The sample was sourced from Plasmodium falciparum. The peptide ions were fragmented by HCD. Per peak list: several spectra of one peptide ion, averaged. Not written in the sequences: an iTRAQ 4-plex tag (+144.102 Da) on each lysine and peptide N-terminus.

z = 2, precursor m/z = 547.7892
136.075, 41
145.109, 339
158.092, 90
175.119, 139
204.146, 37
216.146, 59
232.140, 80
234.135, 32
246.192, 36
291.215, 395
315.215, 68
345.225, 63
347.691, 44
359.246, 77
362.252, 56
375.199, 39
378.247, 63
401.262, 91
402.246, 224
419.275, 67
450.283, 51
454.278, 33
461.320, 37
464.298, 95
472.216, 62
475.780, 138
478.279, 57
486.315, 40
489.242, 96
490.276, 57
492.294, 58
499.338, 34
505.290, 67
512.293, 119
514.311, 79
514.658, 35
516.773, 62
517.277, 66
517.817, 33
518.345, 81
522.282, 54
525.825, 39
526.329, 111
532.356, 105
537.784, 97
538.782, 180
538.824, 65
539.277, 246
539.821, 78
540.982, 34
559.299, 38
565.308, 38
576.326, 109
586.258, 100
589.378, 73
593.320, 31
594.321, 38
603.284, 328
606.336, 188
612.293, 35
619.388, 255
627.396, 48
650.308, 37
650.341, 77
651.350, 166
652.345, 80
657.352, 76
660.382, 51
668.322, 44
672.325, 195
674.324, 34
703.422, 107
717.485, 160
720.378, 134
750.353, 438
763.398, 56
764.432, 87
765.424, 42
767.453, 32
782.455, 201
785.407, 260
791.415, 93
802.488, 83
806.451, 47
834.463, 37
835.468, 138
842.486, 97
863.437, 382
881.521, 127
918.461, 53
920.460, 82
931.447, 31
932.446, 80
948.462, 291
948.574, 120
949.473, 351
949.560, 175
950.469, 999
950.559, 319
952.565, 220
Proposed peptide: SLFNNAER, confident, 99%
Mods: only the fixed ones
Share of listed intensity explained: 28%
Cleavages seen: 7 of 7
Order taken from the database: none
Interpreted peaks: 750.353 y6; 863.437 y7; 145.109 whole tag; 603.284 y5; 539.277 parent-NH3^2+; 606.336 b4; 538.782 parent-H2O^2+; 175.119 y1; 720.378 b5; 586.258 y5-NH3; 489.242 y4; 464.298 a3; 791.415 b6; 158.092 y1-NH3; 920.460 b7; 232.140 b1; 345.225 b2; 472.216 y4-NH3; 492.294 b3; 375.199 y3; 204.146 a1